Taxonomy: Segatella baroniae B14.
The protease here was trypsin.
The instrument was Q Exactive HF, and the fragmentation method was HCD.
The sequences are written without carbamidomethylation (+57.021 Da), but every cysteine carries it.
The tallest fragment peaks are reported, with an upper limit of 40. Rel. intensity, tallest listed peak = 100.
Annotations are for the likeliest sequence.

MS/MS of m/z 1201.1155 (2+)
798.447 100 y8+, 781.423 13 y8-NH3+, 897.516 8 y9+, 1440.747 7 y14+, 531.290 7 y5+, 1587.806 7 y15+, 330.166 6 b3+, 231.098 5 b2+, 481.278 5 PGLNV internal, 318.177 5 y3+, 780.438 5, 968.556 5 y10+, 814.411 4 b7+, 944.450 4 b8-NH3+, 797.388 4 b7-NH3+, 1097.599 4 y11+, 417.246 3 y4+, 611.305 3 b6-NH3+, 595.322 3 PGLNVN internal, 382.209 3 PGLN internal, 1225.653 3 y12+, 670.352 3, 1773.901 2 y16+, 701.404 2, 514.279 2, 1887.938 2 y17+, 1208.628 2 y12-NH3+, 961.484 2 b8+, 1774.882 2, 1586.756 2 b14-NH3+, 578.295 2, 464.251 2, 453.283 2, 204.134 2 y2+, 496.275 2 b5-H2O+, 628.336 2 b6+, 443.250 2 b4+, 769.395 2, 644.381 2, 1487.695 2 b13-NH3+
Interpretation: TEVLANWFSQQEAVPGLNVNGK - 0.99
Modifications: none; Calculated mass: 2400.2074 Da; Error: +3.8 ppm; Share of listed intensity explained: 91%; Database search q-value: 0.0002; Source protein: Endopeptidase PepO (pepO, D8DUH8); Position in protein: 545-566; Precursor neutral mass: 2400.216 Da